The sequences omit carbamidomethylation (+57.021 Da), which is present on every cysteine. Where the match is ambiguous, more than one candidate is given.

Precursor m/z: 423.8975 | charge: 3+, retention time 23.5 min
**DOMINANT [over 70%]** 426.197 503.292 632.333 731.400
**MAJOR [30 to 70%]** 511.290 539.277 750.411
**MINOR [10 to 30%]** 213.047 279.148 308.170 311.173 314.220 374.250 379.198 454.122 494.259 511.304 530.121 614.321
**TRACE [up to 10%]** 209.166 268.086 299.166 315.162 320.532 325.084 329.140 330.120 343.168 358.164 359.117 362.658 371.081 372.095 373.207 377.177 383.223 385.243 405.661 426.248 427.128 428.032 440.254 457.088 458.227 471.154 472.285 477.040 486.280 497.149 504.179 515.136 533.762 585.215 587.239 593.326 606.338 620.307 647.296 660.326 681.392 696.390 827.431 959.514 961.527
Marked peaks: y6 = 731.400, y5 = 632.333, b4 = 426.197, y4 = 503.292, b5 = 539.277, y3 = 374.250, y5-H2O = 614.321, b3 = 311.173, internal-EEAK = 458.227, y8 = 959.514
Top hit: PVNDIVEEAKR
Posterior probability: 99%
Modifications: none | Molecular formula: C54H92N16O19 | Precursor error: -1.4 ppm | Intensity explained: 48% | Backbone bonds with an ion: 6 of 10 | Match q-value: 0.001 | Source protein: tRNA-2-methylthio-N(6)-dimethylallyladenosine synthase (miaB, A0A0H3C5U7) | Residues the ladder does not order: P1-N3, A9-R11

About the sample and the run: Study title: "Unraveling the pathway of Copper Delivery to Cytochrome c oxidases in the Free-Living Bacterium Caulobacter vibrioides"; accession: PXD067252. The sample material stems from Caulobacter vibrioides NA1000. Sample conditions: strain: NA1000; material: whole cells. The sample was digested using trypsin. The instrument used was timsTOF Pro.